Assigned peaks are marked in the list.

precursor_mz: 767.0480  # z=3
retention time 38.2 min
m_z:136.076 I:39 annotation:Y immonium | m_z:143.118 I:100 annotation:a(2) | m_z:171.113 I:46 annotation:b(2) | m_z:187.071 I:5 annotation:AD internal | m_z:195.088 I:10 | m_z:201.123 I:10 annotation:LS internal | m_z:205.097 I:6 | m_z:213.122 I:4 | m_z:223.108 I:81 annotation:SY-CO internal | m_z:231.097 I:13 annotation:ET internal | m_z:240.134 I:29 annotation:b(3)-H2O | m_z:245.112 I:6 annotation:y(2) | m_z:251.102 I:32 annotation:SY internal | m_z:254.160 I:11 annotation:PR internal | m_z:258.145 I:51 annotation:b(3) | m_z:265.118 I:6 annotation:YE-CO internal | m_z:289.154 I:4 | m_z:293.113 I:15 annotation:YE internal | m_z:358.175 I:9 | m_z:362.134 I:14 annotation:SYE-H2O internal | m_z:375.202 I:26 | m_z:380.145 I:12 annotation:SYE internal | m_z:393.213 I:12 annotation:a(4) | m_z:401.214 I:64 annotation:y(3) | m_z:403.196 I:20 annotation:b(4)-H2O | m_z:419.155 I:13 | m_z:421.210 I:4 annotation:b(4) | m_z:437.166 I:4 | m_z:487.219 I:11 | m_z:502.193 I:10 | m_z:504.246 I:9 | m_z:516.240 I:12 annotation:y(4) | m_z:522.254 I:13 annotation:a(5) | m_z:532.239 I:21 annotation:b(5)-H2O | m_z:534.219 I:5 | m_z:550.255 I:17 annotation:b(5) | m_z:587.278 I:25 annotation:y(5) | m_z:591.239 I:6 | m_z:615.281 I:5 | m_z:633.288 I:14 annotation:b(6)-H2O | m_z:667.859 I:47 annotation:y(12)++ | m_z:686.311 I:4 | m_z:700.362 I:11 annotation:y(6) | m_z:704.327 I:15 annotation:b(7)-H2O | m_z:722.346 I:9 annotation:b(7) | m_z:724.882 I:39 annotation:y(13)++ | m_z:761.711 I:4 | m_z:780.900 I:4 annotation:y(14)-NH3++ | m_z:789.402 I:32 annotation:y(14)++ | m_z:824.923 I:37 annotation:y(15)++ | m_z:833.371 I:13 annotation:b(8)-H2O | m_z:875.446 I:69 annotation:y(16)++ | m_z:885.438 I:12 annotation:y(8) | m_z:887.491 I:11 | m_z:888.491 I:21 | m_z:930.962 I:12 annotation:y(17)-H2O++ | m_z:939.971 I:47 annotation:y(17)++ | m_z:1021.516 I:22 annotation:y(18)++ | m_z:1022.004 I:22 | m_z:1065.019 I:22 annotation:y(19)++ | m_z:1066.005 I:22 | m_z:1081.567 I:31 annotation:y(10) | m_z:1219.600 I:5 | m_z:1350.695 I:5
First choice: GLSYETAENPRPVGQLADRPE, 99%
Modifications: none
Theoretical neutral mass: 2298.1240 Da
Intensity explained: 84%
Backbone bonds with an ion: 15 of 20
Source protein: Reticulon-1 (RTN1, Q16799)
Residues: 365-385

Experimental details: Sample origin: Homo sapiens. Fragmentation = HCD.